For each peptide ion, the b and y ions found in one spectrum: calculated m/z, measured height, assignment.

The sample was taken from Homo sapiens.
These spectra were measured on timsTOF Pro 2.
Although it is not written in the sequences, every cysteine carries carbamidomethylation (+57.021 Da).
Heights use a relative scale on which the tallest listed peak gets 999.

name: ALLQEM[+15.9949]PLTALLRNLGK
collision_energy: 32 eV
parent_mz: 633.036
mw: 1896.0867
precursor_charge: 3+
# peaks
426.271 / 294 "b4"; 549.853 / 700 "y10++";
555.314 / 286 "b5"; 587.362 / 431 "y5";
598.380 / 609 "y11++"; 671.897 / 456 "y12++";
700.446 / 477 "y6"; 702.349 / 518 "b6";
736.419 / 941 "y13++"; 800.448 / 999 "y14++";
813.531 / 386 "y7"; 856.990 / 742 "y15++";
884.568 / 278 "y8"; 985.615 / 328 "y9";
1098.699 / 274 "y10"; 1195.752 / 315 "y11"

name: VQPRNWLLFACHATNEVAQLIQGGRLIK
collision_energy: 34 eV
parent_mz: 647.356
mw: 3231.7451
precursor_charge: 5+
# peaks
391.209 / 803 "b6++"; 499.329 / 929 "y9++";
563.359 / 692 "y10++"; 586.404 / 210 "y5";
595.331 / 824 "b5"; 643.425 / 705 "y6";
648.412 / 692 "y12++"; 771.484 / 999 "y7";
781.410 / 719 "b6"; 884.568 / 734 "y8";
894.494 / 70 "b7"; 924.526 / 524 "y17++";
969.476 / 419 "b16++"; 997.652 / 475 "y9";
1004.541 / 747 "y18++"; 1125.710 / 203 "y10";
1196.747 / 713 "y11"; 1295.816 / 405 "y12"

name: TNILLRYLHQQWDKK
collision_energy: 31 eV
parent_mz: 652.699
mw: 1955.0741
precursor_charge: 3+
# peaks
216.098 / 871 "b2"; 275.208 / 952 "y2";
329.182 / 823 "b3"; 390.235 / 790 "y3";
562.832 / 668 "b9++"; 576.314 / 770 "y4";
626.862 / 351 "b10++"; 690.891 / 675 "b11++";
701.373 / 999 "y10++"; 704.373 / 135 "y5";
711.451 / 607 "b6"; 757.915 / 540 "y11++";
783.931 / 175 "b12++"; 814.457 / 884 "y12++";
832.431 / 621 "y6"; 841.444 / 668 "b13++";
870.999 / 412 "y13++"; 874.515 / 716 "b7";
905.492 / 722 "b14++"; 928.021 / 722 "y14++";
987.599 / 668 "b8"; 1082.574 / 385 "y8";
1124.657 / 452 "b9"

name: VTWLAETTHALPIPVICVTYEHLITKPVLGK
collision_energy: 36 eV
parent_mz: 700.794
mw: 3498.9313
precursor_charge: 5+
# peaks
513.340 / 951 "y5"; 520.264 / 532 "b9++";
555.783 / 951 "b10++"; 612.325 / 677 "b11++";
641.434 / 781 "y6"; 699.411 / 443 "y12++";
700.366 / 709 "b6"; 717.393 / 774 "b13++";
742.482 / 677 "y7"; 749.935 / 798 "y13++";
799.469 / 870 "y14++"; 855.566 / 403 "y8";
879.485 / 411 "y15++"; 936.027 / 210 "y16++";
968.650 / 564 "y9"; 985.561 / 999 "y17++";
1034.087 / 870 "y18++"; 1105.709 / 532 "y10";
1110.558 / 733 "b10"; 1223.642 / 637 "b11";
1320.695 / 105 "b12"; 1433.779 / 161 "b13"

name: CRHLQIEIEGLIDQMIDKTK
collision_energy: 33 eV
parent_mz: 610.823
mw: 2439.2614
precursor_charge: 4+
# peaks
248.160 / 197 "y2"; 317.139 / 146 "b2";
348.174 / 698 "b5++"; 376.255 / 292 "y3";
404.716 / 415 "b6++"; 432.236 / 358 "y7++";
454.198 / 361 "b3"; 469.237 / 533 "b7++";
489.750 / 422 "y8++"; 491.282 / 583 "y4";
525.779 / 349 "b8++"; 546.292 / 342 "y9++";
567.282 / 346 "b4"; 590.301 / 219 "b9++";
602.834 / 355 "y10++"; 604.366 / 327 "y5";
618.811 / 843 "b10++"; 631.345 / 380 "y11++";
675.353 / 999 "b11++"; 695.341 / 501 "b5";
695.866 / 419 "y12++"; 731.895 / 273 "b12++";
735.407 / 136 "y6"; 752.408 / 73 "y13++";
789.409 / 317 "b13++"; 808.425 / 270 "b6";
816.929 / 276 "y14++"; 863.466 / 361 "y7";
873.471 / 640 "y15++"; 937.467 / 155 "b7";
937.501 / 270 "y16++"; 978.492 / 298 "y8";
1033.014 / 254 "b17++"; 1050.551 / 108 "b8";
1091.577 / 422 "y9"; 1179.594 / 32 "b9";
1236.615 / 162 "b10"; 1261.682 / 105 "y11";
1349.699 / 266 "b11"; 1390.725 / 279 "y12";
1462.783 / 143 "b12"

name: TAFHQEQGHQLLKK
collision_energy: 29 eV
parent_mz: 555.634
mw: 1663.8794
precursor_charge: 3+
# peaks
293.143 / 597 "b5++"; 383.750 / 711 "y6++";
457.219 / 476 "b4"; 476.290 / 899 "y8++";
518.733 / 892 "b9++"; 582.763 / 999 "b10++";
629.434 / 201 "y5"; 639.305 / 999 "b11++";
673.370 / 577 "y11++"; 695.847 / 751 "b12++";
714.321 / 121 "b6"; 746.905 / 919 "y12++";
759.894 / 972 "b13++"; 766.493 / 295 "y6";
782.423 / 603 "y13++"; 823.515 / 282 "y7";
899.401 / 537 "b8"

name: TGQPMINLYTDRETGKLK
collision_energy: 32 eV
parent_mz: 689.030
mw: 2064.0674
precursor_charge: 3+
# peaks
260.197 / 86 "y2"; 287.135 / 91 "b3";
384.188 / 119 "b4"; 416.256 / 134 "y7++";
546.361 / 53 "y5"; 605.825 / 194 "y10++";
628.312 / 92 "b6"; 662.367 / 139 "y11++";
719.388 / 103 "y12++"; 775.930 / 107 "y13++";
831.505 / 29 "y7"; 841.451 / 126 "y14++";
855.439 / 46 "b8"; 889.977 / 999 "y15++";
946.532 / 24 "y8"; 954.006 / 130 "y16++";
982.517 / 114 "y17++"; 1047.579 / 71 "y9";
1210.643 / 53 "y10"

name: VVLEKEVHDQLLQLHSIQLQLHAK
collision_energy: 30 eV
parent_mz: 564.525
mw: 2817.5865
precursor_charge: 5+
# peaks
312.228 / 823 "b3"; 355.209 / 565 "y3";
468.293 / 452 "y4"; 519.309 / 704 "y9++";
525.285 / 490 "b9++"; 589.314 / 741 "b10++";
596.352 / 459 "y5"; 644.380 / 672 "y11++";
645.856 / 722 "b11++"; 698.408 / 509 "b6";
708.410 / 622 "y12++"; 709.436 / 484 "y6";
764.952 / 735 "y13++"; 821.494 / 603 "y14++";
837.494 / 515 "y7"; 885.523 / 496 "y15++";
934.536 / 346 "b8"; 935.015 / 591 "b16++";
943.036 / 698 "y16++"; 950.578 / 352 "y8";
991.557 / 402 "b17++"; 1037.610 / 402 "y9";
1112.128 / 547 "b19++"; 1125.621 / 999 "y19++";
1174.669 / 534 "y10"; 1177.621 / 465 "b10"

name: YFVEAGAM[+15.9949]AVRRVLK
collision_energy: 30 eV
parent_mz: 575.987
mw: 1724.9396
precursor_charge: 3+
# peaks
260.197 / 64 "y2"; 311.139 / 213 "b2";
359.265 / 69 "y3"; 410.207 / 114 "b3";
539.250 / 81 "b4"; 558.837 / 99 "y10++";
594.356 / 235 "y11++"; 606.298 / 65 "b11++";
610.287 / 35 "b5"; 658.877 / 267 "y12++";
708.411 / 999 "y13++"; 781.945 / 172 "y14++"

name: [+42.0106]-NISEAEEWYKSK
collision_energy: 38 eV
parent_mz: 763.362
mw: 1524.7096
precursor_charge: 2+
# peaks
357.177 / 463 "b3"; 362.240 / 641 "y3";
486.219 / 617 "b4"; 525.303 / 772 "y4";
557.257 / 690 "b5"; 711.382 / 804 "y5";
840.425 / 999 "y6"; 969.468 / 471 "y7";
1040.505 / 406 "y8"; 1169.547 / 779 "y9"

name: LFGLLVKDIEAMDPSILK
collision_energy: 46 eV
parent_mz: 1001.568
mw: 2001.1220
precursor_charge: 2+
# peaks
260.197 / 736 "y2"; 318.181 / 118 "b3";
373.281 / 350 "y3"; 431.265 / 436 "b4";
544.349 / 209 "b5"; 557.366 / 999 "y5";
643.418 / 340 "b6"; 672.393 / 295 "y6";
771.513 / 191 "b7"; 803.433 / 281 "y7";
874.470 / 445 "y8"; 886.540 / 263 "b8";
999.624 / 327 "b9"; 1003.513 / 145 "y9";
1116.597 / 418 "y10"; 1128.666 / 218 "b10";
1231.624 / 286 "y11"; 1330.744 / 177 "b12";
1359.719 / 114 "y12"; 1445.771 / 213 "b13";
1458.787 / 395 "y13"; 1571.871 / 191 "y14"

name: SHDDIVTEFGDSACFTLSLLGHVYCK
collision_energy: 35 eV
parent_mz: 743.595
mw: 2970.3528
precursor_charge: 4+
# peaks
307.143 / 273 "y2"; 455.152 / 693 "b4";
470.207 / 632 "y3"; 538.781 / 518 "y9++";
551.246 / 489 "b10++"; 568.236 / 999 "b5";
569.275 / 371 "y4"; 595.324 / 391 "y10++";
652.276 / 530 "b12++"; 667.305 / 991 "b6";
706.334 / 449 "y5"; 719.382 / 489 "y12++";
763.356 / 506 "y6"; 768.352 / 314 "b7";
799.397 / 281 "y13++"; 834.915 / 506 "y14++";
876.440 / 41 "y7"; 878.431 / 534 "y15++";
897.395 / 461 "b8"; 935.945 / 408 "y16++";
964.456 / 522 "y17++"; 989.524 / 404 "y8";
1037.990 / 371 "y18++"; 1044.463 / 322 "b9";
1048.468 / 265 "b19++"; 1076.556 / 355 "y9";
1101.485 / 135 "b10"; 1102.511 / 322 "y19++";
1153.035 / 799 "y20++"; 1189.640 / 302 "y10";
1216.512 / 228 "b11"; 1290.688 / 57 "y11";
1374.581 / 277 "b13"; 1437.756 / 216 "y12";
1597.786 / 65 "y13"

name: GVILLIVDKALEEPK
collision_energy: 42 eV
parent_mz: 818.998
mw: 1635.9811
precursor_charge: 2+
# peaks
244.166 / 467 "y2"; 270.181 / 542 "b3";
373.208 / 388 "y3"; 383.265 / 542 "b4";
496.349 / 601 "b5"; 609.433 / 442 "b6";
686.372 / 408 "y6"; 708.502 / 154 "b7";
814.467 / 428 "y7"; 823.529 / 482 "b8";
929.494 / 368 "y8"; 1022.661 / 398 "b10";
1028.562 / 263 "y9"; 1141.646 / 422 "y10";
1254.730 / 999 "y11"; 1264.787 / 303 "b12";
1367.814 / 313 "y12"; 1393.830 / 144 "b13"